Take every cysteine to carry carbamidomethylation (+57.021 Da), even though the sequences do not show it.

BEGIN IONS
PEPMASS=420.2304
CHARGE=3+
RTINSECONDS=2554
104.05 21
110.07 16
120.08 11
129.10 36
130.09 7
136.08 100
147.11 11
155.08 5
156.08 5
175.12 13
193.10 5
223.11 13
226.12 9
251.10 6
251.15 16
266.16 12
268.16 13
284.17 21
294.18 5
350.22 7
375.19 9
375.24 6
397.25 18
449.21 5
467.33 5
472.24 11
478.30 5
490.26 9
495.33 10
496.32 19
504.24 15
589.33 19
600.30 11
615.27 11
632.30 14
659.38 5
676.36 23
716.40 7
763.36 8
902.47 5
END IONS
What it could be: {"DKIDAGYVLHK": 0.99}
Molecular formula: C57H91N15O17
Calculated monoisotopic mass: 1257.6717 Da
Error: -1.9 ppm
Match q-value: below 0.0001
Order not fixed by the main ion series: D1-I3
Interpreted peaks: immonium Y 136.08 | y1-H2O 129.10 | y2 284.17 | y4 496.32 | y3 397.25 | immonium H 110.07 | internal-LH 251.15 | y2-H2O 266.16 | b6 600.30 | b4 472.24 | y1 147.11 | b2-H2O 226.12 | b7 763.36 | y1-NH3 130.09 | internal-VLH 350.22 | y6 716.40 | y8 902.47 | y5 659.38

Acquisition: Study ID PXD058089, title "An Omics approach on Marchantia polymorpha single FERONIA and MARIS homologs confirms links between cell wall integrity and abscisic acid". Organism(s): Marchantia polymorpha. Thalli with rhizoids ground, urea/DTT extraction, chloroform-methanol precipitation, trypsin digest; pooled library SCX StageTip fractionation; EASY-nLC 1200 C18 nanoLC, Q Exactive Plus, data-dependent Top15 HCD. Digestion protease: trypsin. Note that the data were acquired on Q Exactive Plus with HCD fragmentation.